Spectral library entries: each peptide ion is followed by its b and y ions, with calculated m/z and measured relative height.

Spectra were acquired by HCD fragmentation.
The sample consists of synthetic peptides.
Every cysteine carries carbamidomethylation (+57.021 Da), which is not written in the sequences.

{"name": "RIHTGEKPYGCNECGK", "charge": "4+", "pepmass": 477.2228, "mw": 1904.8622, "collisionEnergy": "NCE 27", "peak_mz": [147.113, 204.129, 254.653, 270.192, 364.165, 407.251, 411.733, 433.880, 471.895, 493.208, 500.547, 514.909, 606.760, 607.250, 671.282, 699.792, 707.338, 750.316, 767.281, 771.860, 824.303, 1084.419], "ab": [12.5, 50.0, 25.0, 25.0, 50.0, 87.5, 12.5, 12.5, 12.5, 37.5, 25.0, 25.0, 12.5, 62.5, 12.5, 100.0, 25.0, 62.5, 12.5, 25.0, 37.5, 37.5], "label": ["y1", "b3(2+)", "b4(2+)", "b2", "y3", "b3", "b7(2+)", "b11(3+)", "b12(3+)", "y4", "y13(3+)", "b13(3+)", "y10(2+)", "y5", "y11(2+)", "y12(2+)", "b12(2+)", "y13(2+)", "y6", "b13(2+)", "y7", "y9"]}

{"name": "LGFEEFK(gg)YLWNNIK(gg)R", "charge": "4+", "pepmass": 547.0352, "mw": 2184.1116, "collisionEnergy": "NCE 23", "peak_mz": [171.113, 175.119, 322.696, 379.717, 417.257, 447.224, 472.757, 483.240, 488.269, 529.299, 530.341, 537.291, 564.772, 576.266, 610.830, 621.314, 623.320, 644.384, 672.343, 691.350, 714.353, 723.335, 731.899, 758.427, 771.375, 828.396, 869.955, 934.476, 965.473, 1128.536, 1241.620], "ab": [23.0, 9.0, 6.0, 16.0, 94.0, 15.0, 37.0, 16.0, 9.0, 32.0, 22.0, 12.0, 12.0, 22.0, 74.0, 11.0, 12.0, 26.0, 65.0, 100.0, 11.0, 17.0, 24.0, 23.0, 11.0, 30.0, 14.0, 10.0, 12.0, 10.0, 13.0], "label": ["b2", "y1", "y4(2+)", "y5(2+)", "y2", "b4", "y6(2+)", "b7(2+)", "y9(3+)", "y7(2+)", "y3", "y10(3+)", "b8(2+)", "b5", "y8(2+)", "b9(2+)", "y12(3+)", "y4", "y13(3+)", "y14(3+)", "b10(2+)", "b6", "y9(2+)", "y5", "b11(2+)", "b12(2+)", "y11(2+)", "y12(2+)", "b7", "b8", "b9"]}

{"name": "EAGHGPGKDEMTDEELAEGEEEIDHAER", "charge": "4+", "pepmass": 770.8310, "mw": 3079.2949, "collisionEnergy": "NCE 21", "peak_mz": [657.284, 692.802, 749.344, 896.052], "ab": [50.0, 100.0, 100.0, 50.0], "label": ["y11(2+)", "y12(2+)", "y13(2+)", "y24(3+)"]}

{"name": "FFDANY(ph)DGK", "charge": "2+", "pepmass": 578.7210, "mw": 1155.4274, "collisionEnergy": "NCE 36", "peak_mz": [147.113, 204.134, 295.144, 319.161, 410.171, 562.191, 676.234, 747.271, 862.298, 1009.366], "ab": [17.0, 47.0, 19.0, 43.0, 17.0, 48.0, 51.0, 75.0, 100.0, 24.0], "label": ["y1", "y2", "b2", "y3", "b3", "y4", "y5", "y6", "y7", "y8"]}

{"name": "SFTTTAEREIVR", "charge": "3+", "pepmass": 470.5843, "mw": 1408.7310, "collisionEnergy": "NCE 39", "peak_mz": [175.119, 235.108, 274.187, 336.155, 336.711, 387.271, 401.233, 436.751, 487.275, 516.314, 537.799, 588.323, 661.857, 872.495, 973.543], "ab": [69.0, 22.0, 8.0, 3.0, 23.0, 13.0, 4.0, 14.0, 28.0, 11.0, 42.0, 100.0, 4.0, 2.0, 5.0], "label": ["y1", "b2", "y2", "b3", "y5(2+)", "y3", "y6(2+)", "y7(2+)", "y8(2+)", "y4", "y9(2+)", "y10(2+)", "y11(2+)", "y7", "y8"]}

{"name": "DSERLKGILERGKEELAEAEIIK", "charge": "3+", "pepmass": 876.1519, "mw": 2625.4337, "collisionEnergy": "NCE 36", "peak_mz": [147.113, 260.197, 373.281, 450.251, 488.210, 502.324, 601.294, 649.365, 677.875, 702.403, 729.389, 741.923, 743.417, 806.444, 864.481, 899.495, 927.508, 949.533, 963.026, 1027.547, 1063.066, 1127.587, 1141.621, 1184.129, 1240.671], "ab": [98.2, 80.4, 19.6, 1.8, 7.1, 3.6, 3.6, 8.9, 3.6, 1.8, 5.4, 5.4, 5.4, 8.9, 1.8, 1.8, 10.7, 5.4, 12.5, 23.2, 12.5, 100.0, 1.8, 23.2, 5.4], "label": ["y1", "y2", "y3", "b8(2+)", "b4", "y4", "b5", "b11(2+)", "b12(2+)", "y6", "b6", "b13(2+)", "y13(2+)", "b14(2+)", "y15(2+)", "b8", "b16(2+)", "y17(2+)", "b17(2+)", "b18(2+)", "b19(2+)", "b20(2+)", "b10", "b21(2+)", "b22(2+)"]}